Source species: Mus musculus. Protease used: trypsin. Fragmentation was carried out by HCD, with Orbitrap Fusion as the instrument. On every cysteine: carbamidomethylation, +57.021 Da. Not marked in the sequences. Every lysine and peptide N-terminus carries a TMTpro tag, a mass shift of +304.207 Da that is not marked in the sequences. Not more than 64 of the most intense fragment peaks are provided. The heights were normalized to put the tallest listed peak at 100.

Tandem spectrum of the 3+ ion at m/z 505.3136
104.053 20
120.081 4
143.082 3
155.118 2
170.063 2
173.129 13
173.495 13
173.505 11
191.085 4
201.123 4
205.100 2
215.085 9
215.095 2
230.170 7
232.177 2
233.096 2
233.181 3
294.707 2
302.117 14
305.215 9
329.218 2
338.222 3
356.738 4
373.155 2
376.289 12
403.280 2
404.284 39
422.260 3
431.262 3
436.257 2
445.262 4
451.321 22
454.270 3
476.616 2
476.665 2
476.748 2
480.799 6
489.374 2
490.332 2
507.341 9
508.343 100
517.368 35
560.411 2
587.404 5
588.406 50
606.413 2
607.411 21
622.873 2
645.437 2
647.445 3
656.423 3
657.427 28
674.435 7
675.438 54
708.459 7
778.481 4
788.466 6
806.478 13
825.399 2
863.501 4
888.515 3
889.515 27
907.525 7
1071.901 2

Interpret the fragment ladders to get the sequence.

Precursor m/z 505.3136, charge 3+, neutral mass 1512.919 Da.

y-ion ladder, read starting at the C-terminus, from H2O plus a proton (19.018):
y1 451.321: +432.303 = K(+304.21)
y2 508.343: +57.022 = G
y3 607.411: +99.068 = V
y4 708.459: +101.048 = T
From the final y ion to the whole peptide (MH+): 805.47 = residues not identified by this step

b ions read from the N-terminal end; the starting point is a proton (1.007):
b1 404.284: +403.277 = V with the terminal +304.21
b2 517.368: +113.084 = L/I
b3 588.406: +71.038 = A
b4 675.438: +87.032 = S
b5 806.478: +131.040 = M
b6 907.525: +101.047 = T
MH+ less water exceeds the last b ion by 588.39, corresponding to possibly K(+304.21) + R (order not shown)

The peptide VIASMTVGK is the match, with a theoretical mass of 1512.919 Da. Caveat: nothing in these steps tells L from I.

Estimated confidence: 99%
Annotated peaks:
| m/z | ion |
|---|---|
| 104.053 | immonium M |
| 173.129 | int. TV-CO |
| 201.123 | int. TV |
| 205.100 | int. MT-CO |
| 215.085 | int. MT-H2O |
| 233.096 | int. MT |
| 305.215 | intact tag |
| 376.289 | a(1) |
| 404.284 | b(1) |
| 451.321 | y(1) |
| 489.374 | a(2) |
| 490.332 | y(2)-H2O |
| 508.343 | y(2) |
| 517.368 | b(2) |
| 560.411 | a(3) |
| 588.406 | b(3) |
| 607.411 | y(3) |
| 647.445 | a(4) |
| 657.427 | b(4)-H2O |
| 675.438 | b(4) |
| 708.459 | y(4) |
| 778.481 | a(5) |
| 788.466 | b(5)-H2O |
| 806.478 | b(5) |
| 889.515 | b(6)-H2O |
| 907.525 | b(6) |